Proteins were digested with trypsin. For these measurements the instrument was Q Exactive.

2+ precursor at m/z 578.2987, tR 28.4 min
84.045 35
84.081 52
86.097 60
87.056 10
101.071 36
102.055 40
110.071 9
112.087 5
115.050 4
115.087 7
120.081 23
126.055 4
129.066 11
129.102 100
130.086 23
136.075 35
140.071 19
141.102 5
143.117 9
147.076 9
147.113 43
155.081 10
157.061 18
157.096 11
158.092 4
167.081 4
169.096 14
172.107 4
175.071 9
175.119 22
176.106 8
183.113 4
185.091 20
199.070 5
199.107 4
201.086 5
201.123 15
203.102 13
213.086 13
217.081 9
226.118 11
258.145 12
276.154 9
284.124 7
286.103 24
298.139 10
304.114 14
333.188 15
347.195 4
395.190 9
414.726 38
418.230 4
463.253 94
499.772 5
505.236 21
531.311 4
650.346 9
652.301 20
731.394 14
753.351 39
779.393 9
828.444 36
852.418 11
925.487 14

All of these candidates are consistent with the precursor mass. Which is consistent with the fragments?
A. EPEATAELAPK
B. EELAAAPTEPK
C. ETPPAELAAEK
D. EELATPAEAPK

C - ETPPAELAAEK. The matched b and y ions number 1 for A, 1 for B, 10 for C and 2 for D.

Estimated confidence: near certain, 99%
Fragment ions: 129.102 -> y1-H2O, 463.253 -> y9^2+, 86.097 -> immonium L/I, 84.081 -> immonium K-NH3, 147.113 -> y1, 102.055 -> a1, 414.726 -> y8^2+, 828.444 -> y8, 84.045 -> immonium E-H2O, 130.086 -> y1-NH3, 731.394 -> y7, 925.487 -> y9, 213.086 -> b2-H2O, 203.102 -> a2, 258.145 -> y2-H2O, 298.139 -> int PAE, 395.190 -> int PPAE, 276.154 -> y2, 418.230 -> y4, 531.311 -> y5, 347.195 -> y3